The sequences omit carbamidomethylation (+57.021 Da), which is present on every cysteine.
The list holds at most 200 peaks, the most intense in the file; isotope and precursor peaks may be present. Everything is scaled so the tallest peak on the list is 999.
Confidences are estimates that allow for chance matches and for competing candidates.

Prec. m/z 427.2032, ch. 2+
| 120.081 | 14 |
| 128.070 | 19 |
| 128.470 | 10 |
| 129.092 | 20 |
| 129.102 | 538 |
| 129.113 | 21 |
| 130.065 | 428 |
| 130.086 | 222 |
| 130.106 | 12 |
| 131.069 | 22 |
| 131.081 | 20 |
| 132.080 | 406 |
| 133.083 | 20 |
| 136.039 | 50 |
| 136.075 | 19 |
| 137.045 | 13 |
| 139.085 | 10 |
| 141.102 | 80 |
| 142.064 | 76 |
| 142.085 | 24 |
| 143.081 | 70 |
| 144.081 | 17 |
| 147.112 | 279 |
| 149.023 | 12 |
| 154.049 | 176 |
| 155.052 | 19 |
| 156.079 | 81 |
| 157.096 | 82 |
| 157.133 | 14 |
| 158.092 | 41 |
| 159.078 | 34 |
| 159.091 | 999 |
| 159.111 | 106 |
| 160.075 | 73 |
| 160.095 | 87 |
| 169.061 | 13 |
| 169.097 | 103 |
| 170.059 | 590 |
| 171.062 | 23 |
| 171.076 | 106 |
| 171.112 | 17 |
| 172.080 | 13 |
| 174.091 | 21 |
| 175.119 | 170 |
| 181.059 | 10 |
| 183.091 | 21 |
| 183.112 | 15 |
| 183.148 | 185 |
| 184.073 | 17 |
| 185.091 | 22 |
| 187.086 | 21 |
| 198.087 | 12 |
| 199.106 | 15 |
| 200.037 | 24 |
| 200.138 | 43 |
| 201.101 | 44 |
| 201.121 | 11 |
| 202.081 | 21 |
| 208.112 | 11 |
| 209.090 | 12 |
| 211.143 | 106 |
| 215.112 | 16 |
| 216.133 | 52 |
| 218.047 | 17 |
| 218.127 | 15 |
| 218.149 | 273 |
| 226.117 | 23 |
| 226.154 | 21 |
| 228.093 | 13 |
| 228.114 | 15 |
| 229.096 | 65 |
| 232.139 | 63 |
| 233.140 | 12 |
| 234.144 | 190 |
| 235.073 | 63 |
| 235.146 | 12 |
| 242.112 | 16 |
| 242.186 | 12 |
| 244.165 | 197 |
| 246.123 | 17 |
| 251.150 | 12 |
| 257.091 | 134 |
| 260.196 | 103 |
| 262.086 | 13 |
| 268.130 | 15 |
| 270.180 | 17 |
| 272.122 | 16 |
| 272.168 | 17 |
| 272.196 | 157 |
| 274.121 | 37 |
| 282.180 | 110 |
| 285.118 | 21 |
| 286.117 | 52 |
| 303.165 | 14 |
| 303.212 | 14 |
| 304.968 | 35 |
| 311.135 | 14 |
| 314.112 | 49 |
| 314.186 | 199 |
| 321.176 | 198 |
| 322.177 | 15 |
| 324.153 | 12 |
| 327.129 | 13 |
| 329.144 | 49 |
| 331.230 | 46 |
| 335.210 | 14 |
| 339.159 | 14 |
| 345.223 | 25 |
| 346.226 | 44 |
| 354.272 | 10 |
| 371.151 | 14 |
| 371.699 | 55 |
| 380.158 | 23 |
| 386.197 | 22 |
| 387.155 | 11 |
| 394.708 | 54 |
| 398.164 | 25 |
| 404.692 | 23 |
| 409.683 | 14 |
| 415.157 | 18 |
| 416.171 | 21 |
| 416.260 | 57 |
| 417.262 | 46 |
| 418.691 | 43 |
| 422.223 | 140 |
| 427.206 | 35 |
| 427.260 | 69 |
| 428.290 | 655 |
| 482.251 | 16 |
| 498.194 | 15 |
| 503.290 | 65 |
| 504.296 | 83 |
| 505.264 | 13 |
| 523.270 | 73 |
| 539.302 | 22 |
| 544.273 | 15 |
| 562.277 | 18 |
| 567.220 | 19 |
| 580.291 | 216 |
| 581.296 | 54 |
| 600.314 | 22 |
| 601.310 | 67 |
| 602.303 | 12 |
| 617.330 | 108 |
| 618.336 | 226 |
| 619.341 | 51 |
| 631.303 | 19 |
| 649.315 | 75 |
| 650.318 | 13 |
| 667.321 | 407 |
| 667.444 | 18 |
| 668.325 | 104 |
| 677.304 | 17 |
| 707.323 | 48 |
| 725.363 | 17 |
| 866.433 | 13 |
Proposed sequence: WSGTTSSK (99%)
PTMs: none; Molecular formula: C36H56N10O14; Theoretical neutral mass: 852.3977 Da; Precursor mass error: -6.9 ppm; Protein match: Double-strand break repair protein MRE11 (Mre11, Q61216); Protein's organism: Mus musculus
Interpreted peaks: imm. W = 159.09 | y1-H2O = 129.10 | y7 = 667.32 | y1 = 147.11 | y1-NH3 = 130.09 | y6 = 580.29 | y3 = 321.18 | y2 = 234.14 | y4 = 422.22 | y7 isotope = 668.33 | imm. W isotope = 160.10 | y7-H2O = 649.32 | y5 = 523.27 | y6 isotope = 581.30 | y2-H2O = 216.13 | parent-NH3^2 = 418.69 | b2 = 274.12 | parent^2 = 427.21 | y6-H2O = 562.28 | a2 = 246.12 | y3 isotope = 322.18 | y3-H2O = 303.17 | y7-H2O isotope = 650.32 | y5-H2O = 505.26 | y2 isotope = 235.15
Probably mixed in: SM(+15.99)NSALGR/2 at m/z 426.20, with y1 = 175.12 | y2 = 232.14 | b2 = 235.07 | y3 = 345.22 | y4 = 416.26 | y5 = 503.29 | y6 = 617.33

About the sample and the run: This one is from Mus musculus. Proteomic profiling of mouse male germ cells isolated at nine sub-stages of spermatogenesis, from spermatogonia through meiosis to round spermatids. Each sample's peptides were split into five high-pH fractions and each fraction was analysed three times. Sample details: material: male germ cells; fraction: fraction 2. The digestion used trypsin. These are HCD spectra acquired on Q Exactive HF.